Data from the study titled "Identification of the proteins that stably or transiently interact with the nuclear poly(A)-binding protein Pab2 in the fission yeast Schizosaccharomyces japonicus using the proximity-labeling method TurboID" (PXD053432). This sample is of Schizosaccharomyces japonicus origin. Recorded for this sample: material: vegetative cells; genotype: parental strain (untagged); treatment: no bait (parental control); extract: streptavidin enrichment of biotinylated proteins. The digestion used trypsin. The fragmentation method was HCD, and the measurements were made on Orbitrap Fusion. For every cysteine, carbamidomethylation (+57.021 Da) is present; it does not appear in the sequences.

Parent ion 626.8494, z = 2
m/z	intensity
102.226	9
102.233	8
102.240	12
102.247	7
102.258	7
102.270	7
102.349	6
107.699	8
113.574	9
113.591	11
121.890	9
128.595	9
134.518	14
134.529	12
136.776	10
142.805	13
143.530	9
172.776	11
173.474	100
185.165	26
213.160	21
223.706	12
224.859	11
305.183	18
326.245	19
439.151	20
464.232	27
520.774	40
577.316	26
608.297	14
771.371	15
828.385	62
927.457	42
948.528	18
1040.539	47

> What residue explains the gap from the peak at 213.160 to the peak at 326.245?
Subtraction gives 113.085, which matches the residue mass of leucine or isoleucine (L/I) (113.084).

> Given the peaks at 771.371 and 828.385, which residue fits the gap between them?
Peak-to-peak difference 57.014; matches glycine (G), residue mass 57.021.

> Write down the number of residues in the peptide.
12 residues.

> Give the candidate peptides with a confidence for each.
VIIVGHDVDTGK (confidence 99%)

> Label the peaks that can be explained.
305.183 y3, 771.371 y7, 828.385 y8, 927.457 y9, 464.232 y9^2, 1040.539 y10, 520.774 y10^2, 577.316 y11^2, 213.160 b2, 326.245 b3, 185.165 a2

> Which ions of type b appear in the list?
b2 and b3.

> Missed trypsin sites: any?
Count: 0.

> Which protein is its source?
K37 (rpl8b, B6JUU0), residues 133 to 144; the same sequence is also encoded elsewhere (other genes: 1).

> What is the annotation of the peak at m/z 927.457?
That peak, m/z 927.457, is y9: the last 9 residues (VGHDVDTGK), charge 1+.